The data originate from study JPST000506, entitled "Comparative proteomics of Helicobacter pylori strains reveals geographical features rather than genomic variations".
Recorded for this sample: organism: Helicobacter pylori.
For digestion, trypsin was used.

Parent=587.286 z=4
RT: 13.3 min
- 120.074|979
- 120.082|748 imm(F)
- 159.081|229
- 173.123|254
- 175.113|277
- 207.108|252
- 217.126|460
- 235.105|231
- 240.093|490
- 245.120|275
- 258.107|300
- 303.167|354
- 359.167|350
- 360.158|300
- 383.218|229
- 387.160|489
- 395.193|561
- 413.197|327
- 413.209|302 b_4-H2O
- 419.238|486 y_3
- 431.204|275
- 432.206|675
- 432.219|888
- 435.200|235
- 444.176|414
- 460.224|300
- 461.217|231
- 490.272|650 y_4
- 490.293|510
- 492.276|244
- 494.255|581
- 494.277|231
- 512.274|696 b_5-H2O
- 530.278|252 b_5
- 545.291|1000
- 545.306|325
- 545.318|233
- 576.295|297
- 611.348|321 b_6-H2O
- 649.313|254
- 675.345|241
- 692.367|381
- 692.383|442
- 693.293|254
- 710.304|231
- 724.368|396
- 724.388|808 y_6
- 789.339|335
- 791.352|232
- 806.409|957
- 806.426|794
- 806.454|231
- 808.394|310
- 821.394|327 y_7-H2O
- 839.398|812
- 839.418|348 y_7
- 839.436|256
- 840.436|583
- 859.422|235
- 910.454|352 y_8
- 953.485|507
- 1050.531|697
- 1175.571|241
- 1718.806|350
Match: ETVTVVPGASFFNSADSFAMIR
Match confidence: high
Modified residues: none; Elemental formula: C105H160N26O33S; Calculated monoisotopic mass: 2345.1362 Da; Explained intensity: 20%; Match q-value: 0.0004; Residues whose order the peaks leave open: E1-V5, V6-S14, S17-F18, M20-R22